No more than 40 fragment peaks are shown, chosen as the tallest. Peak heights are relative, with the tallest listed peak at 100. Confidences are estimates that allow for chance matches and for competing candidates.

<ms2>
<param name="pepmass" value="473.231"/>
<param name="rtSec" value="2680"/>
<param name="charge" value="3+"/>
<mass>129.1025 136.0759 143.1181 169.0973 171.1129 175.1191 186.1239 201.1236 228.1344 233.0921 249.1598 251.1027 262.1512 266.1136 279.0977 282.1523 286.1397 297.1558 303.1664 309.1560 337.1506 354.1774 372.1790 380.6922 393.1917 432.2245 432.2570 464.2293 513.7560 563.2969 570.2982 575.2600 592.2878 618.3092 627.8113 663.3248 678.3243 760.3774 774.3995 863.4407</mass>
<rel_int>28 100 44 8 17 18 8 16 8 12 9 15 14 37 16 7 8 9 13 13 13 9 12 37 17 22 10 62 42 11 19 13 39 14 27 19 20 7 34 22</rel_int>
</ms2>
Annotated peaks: 175.1191: y1 +R | 432.2570: y3 +KE | 563.2969: y4 +M | 282.1523: y4 2+ | 678.3243: y5 +D | 863.4407: y7 +GK | 432.2245: y7 2+ | 513.7560: y8 2+ +Y | 570.2982: y9 2+ +L | 627.8113: y10 2+ +N(deam) | 279.0977: b2 +YN(deam) | 251.1027: a2 | 136.0759: imm(Y)
First choice: YN(deam)LYGKDMKER (99%)
Mods: deamidation on N2 | Chemical formula: C62H96N16O20S | Matched intensity: 39% | Backbone bonds with an ion: 8 of 10 | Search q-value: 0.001 | Protein's organism: Homo sapiens | Precursor neutral mass: 1416.671 Da | Residues the ladder does not order: G5-K6, K9-E10

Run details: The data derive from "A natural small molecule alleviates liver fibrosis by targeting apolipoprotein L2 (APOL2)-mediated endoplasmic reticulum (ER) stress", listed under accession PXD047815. The sample was taken from Homo sapiens. Conditions of this sample: strain: LX-2; material: cell lysate; treatment: TGF-β1. The protease here was trypsin. Spectra from Q Exactive, fragmentation method HCD.